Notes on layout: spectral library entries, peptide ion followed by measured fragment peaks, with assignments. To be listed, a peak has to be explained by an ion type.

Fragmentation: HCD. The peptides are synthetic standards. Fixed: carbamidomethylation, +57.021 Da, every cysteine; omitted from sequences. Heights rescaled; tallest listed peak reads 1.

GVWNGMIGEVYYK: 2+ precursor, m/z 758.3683
<peaks>
• (129.102, 0.194) a2
• (147.113, 0.141) y1
• (157.097, 0.122) b2
• (159.092, 0.721) imm(W)
• (301.130, 0.288) int(WN)
• (310.175, 0.197) y2
• (343.176, 0.230) b3
• (358.151, 0.077) int(WNG)
• (457.219, 0.114) b4
• (473.240, 0.285) y3
• (497.215, 0.179) b5-NH3
• (572.308, 0.215) y4
• (617.290, 0.069) a6
• (627.274, 0.215) b6-H2O
• (628.254, 0.240) b6-NH3
• (645.285, 0.523) b6
• (671.317, 0.186) y11-H2O^2
• (671.810, 0.912) y11-NH3^2
• (680.323, 0.733) y11^2
• (701.348, 0.065) y5
• (740.357, 0.087) b7-H2O
• (741.341, 0.116) b7-NH3
• (749.358, 0.248) precursor-H2O^2
• (749.856, 0.411) precursor-NH3^2
• (871.455, 0.769) y7
• (1002.496, 0.220) y8
• (1059.518, 1.000) y9
• (1156.530, 0.063) y10-NH3
• (1173.561, 0.819) y10
• (1342.610, 0.131) y11-NH3
• (1359.641, 0.202) y11
</peaks>
Probability: 99%

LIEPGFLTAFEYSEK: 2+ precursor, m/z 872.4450
<peaks>
• (199.180, 0.135) a2
• (227.175, 0.225) b2
• (243.134, 0.011) int(IE)
• (328.222, 0.010) a3
• (356.218, 0.208) b3
• (363.187, 0.018) y3
• (415.235, 0.013) int(PGFL)
• (510.292, 0.014) b5
• (655.294, 0.021) y5
• (657.360, 0.044) b6
• (685.835, 0.017) y12-H2O^2
• (694.840, 1.000) y12^2
• (750.356, 0.039) y13-H2O^2
• (759.362, 0.345) y13^2
• (770.445, 0.033) b7
• (802.361, 0.036) y6
• (863.440, 0.052) precursor-H2O^2
• (974.447, 0.097) y8
• (1087.531, 0.076) y9
• (1234.596, 0.022) y10
• (1291.624, 0.023) y11
• (1388.673, 0.379) y12
• (1517.715, 0.058) y13
</peaks>
Probability: 99%